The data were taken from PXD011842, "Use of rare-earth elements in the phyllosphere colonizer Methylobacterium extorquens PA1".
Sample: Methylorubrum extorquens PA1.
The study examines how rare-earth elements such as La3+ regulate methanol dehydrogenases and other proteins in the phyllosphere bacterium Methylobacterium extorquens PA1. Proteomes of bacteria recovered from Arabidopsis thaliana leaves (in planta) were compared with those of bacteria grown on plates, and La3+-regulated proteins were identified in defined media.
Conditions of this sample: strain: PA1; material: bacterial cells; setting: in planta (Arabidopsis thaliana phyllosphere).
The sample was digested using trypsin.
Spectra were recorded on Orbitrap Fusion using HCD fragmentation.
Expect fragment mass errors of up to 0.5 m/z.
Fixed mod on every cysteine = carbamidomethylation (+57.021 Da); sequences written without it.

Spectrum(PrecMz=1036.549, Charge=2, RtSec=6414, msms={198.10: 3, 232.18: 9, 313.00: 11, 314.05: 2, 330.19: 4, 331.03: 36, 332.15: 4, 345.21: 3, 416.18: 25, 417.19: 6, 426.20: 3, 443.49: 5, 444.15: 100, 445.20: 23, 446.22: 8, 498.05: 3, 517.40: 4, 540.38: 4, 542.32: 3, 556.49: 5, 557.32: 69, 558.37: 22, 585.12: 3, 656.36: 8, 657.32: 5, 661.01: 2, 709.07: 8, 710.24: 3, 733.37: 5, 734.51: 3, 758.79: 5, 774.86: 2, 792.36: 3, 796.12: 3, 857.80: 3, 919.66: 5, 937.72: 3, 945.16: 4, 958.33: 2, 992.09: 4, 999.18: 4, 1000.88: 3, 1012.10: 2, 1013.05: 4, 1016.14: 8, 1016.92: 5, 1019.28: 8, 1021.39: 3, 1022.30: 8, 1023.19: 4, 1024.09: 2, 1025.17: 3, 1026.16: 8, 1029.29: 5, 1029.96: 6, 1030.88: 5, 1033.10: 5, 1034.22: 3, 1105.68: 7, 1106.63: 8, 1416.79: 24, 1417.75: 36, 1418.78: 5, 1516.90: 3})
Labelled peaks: 232.18 [y2 +GR], 345.21 [y3 +I], 517.40 [y5 +AT], 733.37 [y7 +SE], 919.66 [y9 +SV], 1105.68 [y11 +GE], 1416.79 [y14 +PTL], 709.07 [y14++], 331.03 [b3 +(carb)-ATD], 444.15 [b4 +I], 557.32 [b5 +L], 656.36 [b6 +V], 198.10 [b2-H2O], 313.00 [b3-H2O], 426.20 [b4-H2O], 416.18 [a4], 445.20 [b4 isotope], 558.37 [b5 isotope]
Call: (carb)-ATDILVPTLGESVSEATIGR
Assignment confidence: 90%
Chemical formula: C88H150N24O33
Theoretical neutral mass: 2071.0797 Da
Cleavages seen: 10 of 19
Neutral mass: 2071.083 Da
Order not shown by the fragments: A1-D3, P7-L9, G10-E11, S12-V13, S14-E15, A16-T17, G19-R20